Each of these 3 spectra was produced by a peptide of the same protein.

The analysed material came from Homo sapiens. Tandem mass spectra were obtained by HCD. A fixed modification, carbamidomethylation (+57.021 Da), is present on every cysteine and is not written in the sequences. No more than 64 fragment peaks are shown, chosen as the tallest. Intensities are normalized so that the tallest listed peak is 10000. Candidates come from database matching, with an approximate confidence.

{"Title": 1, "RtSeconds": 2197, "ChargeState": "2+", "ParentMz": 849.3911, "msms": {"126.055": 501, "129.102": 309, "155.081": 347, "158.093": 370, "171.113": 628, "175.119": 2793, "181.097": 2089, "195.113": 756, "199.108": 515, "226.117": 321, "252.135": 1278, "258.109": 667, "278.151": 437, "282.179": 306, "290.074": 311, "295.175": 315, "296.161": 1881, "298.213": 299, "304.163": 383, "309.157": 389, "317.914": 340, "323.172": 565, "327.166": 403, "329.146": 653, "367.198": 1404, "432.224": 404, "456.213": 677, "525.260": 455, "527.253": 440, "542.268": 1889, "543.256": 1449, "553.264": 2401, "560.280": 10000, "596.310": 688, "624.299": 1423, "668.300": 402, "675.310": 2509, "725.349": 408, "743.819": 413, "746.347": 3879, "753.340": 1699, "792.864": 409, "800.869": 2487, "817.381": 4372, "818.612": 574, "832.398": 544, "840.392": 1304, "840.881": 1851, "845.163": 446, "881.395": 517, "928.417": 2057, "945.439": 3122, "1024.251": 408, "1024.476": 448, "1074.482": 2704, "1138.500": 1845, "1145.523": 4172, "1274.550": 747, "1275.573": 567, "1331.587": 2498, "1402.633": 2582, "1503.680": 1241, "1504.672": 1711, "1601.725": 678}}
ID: PPTAGEAEQAADQQER
Reliability: 0.99
Interpreted peaks:
560.28	y(4)
817.38	y(7)
1145.52	y(10)
746.35	y(6)
945.44	y(8)
175.12	y(1)
1074.48	y(9)
1402.63	y(13)
675.31	y(5)
1331.59	y(12)
800.87	y(15)^2+
553.26	b(6)
181.10	PT-H2O internal
928.42	y(8)-NH3
542.27	y(4)-H2O
296.16	b(3)
840.88	precursor-NH3^2+
1138.50	b(12)
1504.67	y(14) 13C
753.34	b(8)
543.26	y(4)-NH3
624.30	b(7)
367.20	b(4)
840.39	precursor-H2O^2+
1503.68	y(14)
195.11	b(2)
1274.55	y(11)
456.21	PTAGE internal
258.11	EQ internal
329.15	AEQ internal
171.11	PT-CO internal
881.40	b(9)
199.11	PT internal
278.15	b(3)-H2O
743.82	y(14)-NH3^2+
725.35	a(8)
432.22	y(3)
327.17	PTAG internal
304.16	y(2)
158.09	y(1)-NH3

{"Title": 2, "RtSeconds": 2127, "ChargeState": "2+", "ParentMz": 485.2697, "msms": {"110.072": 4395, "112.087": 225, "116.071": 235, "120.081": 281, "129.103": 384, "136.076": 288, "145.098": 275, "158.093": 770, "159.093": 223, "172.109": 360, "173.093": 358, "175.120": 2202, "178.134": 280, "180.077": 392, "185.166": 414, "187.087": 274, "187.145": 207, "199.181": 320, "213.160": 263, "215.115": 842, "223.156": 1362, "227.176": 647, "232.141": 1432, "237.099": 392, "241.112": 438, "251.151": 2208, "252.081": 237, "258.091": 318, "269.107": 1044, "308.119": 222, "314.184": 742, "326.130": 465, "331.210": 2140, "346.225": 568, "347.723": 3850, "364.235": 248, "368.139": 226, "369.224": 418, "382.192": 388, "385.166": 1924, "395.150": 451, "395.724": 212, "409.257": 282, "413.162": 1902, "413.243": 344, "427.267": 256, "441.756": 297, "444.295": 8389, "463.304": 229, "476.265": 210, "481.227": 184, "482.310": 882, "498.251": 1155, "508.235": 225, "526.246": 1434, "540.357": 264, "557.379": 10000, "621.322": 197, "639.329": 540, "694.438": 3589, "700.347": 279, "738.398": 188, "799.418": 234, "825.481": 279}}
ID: SGMHLLVGR
Reliability: 0.99
Interpreted peaks:
557.38	y(5)
444.30	y(4)
110.07	imm H
347.72	y(6)^2+
694.44	y(6)
251.15	HL internal
175.12	y(1)
331.21	y(3)
385.17	a(4)
413.16	b(4)
526.25	b(5)
232.14	y(2)
223.16	HL-CO internal
498.25	a(5)
269.11	MH internal
215.12	y(2)-NH3
158.09	y(1)-NH3
314.18	y(3)-NH3
227.18	LL internal
639.33	b(6)
326.13	GMH internal
395.15	b(4)-H2O
241.11	MH-CO internal
185.17	LV-CO internal
382.19	MHL internal
413.24	y(7)^2+
199.18	LL-CO internal
258.09	b(3)-H2O
441.76	y(8)^2+
825.48	y(7)
540.36	y(5)-NH3
213.16	LV internal
427.27	y(4)-NH3
364.24	HLL internal
463.30	HLLV internal
112.09	imm R-NH3
508.24	b(5)-H2O
476.27	precursor-H2O^2+
621.32	b(6)-H2O
738.40	b(7)

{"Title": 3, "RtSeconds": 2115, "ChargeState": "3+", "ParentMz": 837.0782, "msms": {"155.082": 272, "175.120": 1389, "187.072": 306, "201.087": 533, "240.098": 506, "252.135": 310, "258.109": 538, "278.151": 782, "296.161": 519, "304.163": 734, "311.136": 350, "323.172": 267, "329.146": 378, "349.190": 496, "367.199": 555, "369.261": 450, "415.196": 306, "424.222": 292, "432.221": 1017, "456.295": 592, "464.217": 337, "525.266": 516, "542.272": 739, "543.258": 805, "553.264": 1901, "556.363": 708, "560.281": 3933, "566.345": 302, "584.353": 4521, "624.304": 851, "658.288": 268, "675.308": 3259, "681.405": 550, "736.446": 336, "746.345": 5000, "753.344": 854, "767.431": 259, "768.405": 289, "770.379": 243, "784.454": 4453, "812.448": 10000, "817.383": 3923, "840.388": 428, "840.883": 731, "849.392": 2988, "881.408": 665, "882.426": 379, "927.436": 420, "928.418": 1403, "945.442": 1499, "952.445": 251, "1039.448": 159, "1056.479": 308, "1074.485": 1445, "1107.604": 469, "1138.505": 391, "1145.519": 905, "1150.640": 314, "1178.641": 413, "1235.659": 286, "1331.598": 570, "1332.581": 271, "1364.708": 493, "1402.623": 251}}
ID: RVLSQPMPPTAGEAEQAADQQER
Reliability: 0.99
Interpreted peaks:
812.45	b(7)
746.35	y(6)
584.35	b(5)
784.45	a(7)
560.28	y(4)
817.38	y(7)
675.31	y(5)
849.39	y(16)^2+
553.26	PPTAGE internal
945.44	y(8)
1074.49	y(9)
928.42	y(8)-NH3
175.12	y(1)
432.22	y(3)
1145.52	y(10)
543.26	y(4)-NH3
278.15	PPT-H2O internal
542.27	y(4)-H2O
304.16	y(2)
840.88	y(16)-NH3^2+
456.30	b(4)
1331.60	y(12)
367.20	PPTA internal
681.41	b(6)
258.11	EQ internal
201.09	EA internal
296.16	PPT internal
240.10	EQ-H2O internal
1364.71	b(13)
1107.60	b(10)
369.26	b(3)
840.39	y(16)-H2O^2+
927.44	y(8)-H2O
1178.64	b(11)
329.15	AEQ internal
311.14	AEQ-H2O internal
464.22	y(8)-H2O^2+
1150.64	a(11)
1056.48	y(9)-H2O
415.20	y(3)-NH3
187.07	GE internal
566.35	b(5)-H2O
424.22	PPTAG internal
1235.66	b(12)
658.29	y(5)-NH3
1402.62	y(13)

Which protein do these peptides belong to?
Hsp70-binding protein 1 (HSPBP1, Q9NZL4).

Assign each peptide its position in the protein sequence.
RVLSQPMPPTAGEAEQAADQQER (98-120), PPTAGEAEQAADQQER (105-120), SGMHLLVGR (144-152).

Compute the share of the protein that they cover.
Coverage 9% (32/359 residues).